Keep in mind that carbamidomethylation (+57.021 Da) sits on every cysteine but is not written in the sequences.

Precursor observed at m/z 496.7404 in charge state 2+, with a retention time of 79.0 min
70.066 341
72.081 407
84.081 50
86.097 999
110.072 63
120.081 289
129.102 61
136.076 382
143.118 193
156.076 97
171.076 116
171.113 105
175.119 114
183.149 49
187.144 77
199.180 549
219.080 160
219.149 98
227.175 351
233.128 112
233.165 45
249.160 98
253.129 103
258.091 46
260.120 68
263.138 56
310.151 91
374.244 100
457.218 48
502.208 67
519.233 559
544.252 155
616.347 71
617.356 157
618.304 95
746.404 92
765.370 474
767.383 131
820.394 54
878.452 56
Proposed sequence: DMESELLR [fairly high, 90%]
Elemental formula: C40H69N11O16S
Monoisotopic mass: 991.4644 Da
Precursor mass error: +1.8 ppm
Share of listed intensity explained: 21%
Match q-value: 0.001
Protein: Laminin subunit beta-3 (Lamb3, Q61087)
Taxon: Mus musculus
Measured neutral mass: 991.466 Da
Stretches of unproven order: D1-M2, S4-L7
Fragment matches:
175.119: y1
617.356: y5
746.404: y6
219.080: a2
86.097: immonium L/I

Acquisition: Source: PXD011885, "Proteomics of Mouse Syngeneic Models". The sample is from Mus musculus. Sample details: strain: 4T1; tumor type: breast cancer; extract: membrane-enriched fraction. The digest was prepared with trypsin. These are HCD spectra acquired on Q Exactive.